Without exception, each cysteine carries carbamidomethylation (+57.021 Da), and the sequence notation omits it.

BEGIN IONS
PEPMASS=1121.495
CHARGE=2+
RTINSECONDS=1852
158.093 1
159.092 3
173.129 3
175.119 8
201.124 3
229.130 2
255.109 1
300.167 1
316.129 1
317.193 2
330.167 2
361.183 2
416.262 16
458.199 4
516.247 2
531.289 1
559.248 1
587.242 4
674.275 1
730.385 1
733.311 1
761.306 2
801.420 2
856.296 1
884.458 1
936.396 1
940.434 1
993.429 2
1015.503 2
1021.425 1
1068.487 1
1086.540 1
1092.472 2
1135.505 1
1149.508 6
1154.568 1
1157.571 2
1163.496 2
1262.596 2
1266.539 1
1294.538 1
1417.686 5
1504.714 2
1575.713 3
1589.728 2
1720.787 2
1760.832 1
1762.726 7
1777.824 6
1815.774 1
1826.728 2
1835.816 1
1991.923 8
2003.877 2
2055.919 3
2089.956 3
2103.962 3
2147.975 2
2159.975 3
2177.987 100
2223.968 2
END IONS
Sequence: ADRDESSPYAAMM[Oxidation]AAQDVAAR
Match confidence: 90%
Not ruled out: ADRDESSPYAAM[Oxidation]MAAQDVAAR 5%
Elemental formula: C90H144N28O35S2
Calculated mass: 2240.9790 Da
Intensity explained: 37%
Bonds covered: 14 of 20
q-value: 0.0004
From protein: 40S ribosomal protein S11 (PF3D7_0516200, A0A5K1K925)
Species: Plasmodium falciparum
Fragment matches (first sequence):
175.119  y1
317.193  y3
416.262  y4
531.289  y5
730.385  y7
801.420  y8
2055.919  y19
458.199  b4
587.242  b5
674.275  b6
761.306  b7
1021.425  b9
1163.496  b11
1294.538  b12
1826.728  b17
158.093  y1-NH3
229.130  y2-NH3
300.167  y3-NH3
884.458  y9-CH4SO
1015.503  y10-CH4SO
1086.540  y11-CH4SO
1157.571  y12-CH4SO
1417.686  y14-CH4SO
1504.714  y15-CH4SO
1720.787  y17-CH4SO
1835.816  y18-CH4SO
1991.923  y19-CH4SO
1762.726  b17-CH4SO
2003.877  b20-CH4SO
559.248  a5
733.311  a7
993.429  a9
1135.505  a11
1266.539  a12

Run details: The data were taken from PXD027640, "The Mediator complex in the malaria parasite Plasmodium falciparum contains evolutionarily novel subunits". The biological material was derived from Plasmodium falciparum 3D7. Sample conditions: strain: 3D7; genotype: PfMed31 HA-tagged; treatment: bait: PfMed31-HA. Proteolytic enzyme: trypsin. Analysis was carried out on Q Exactive.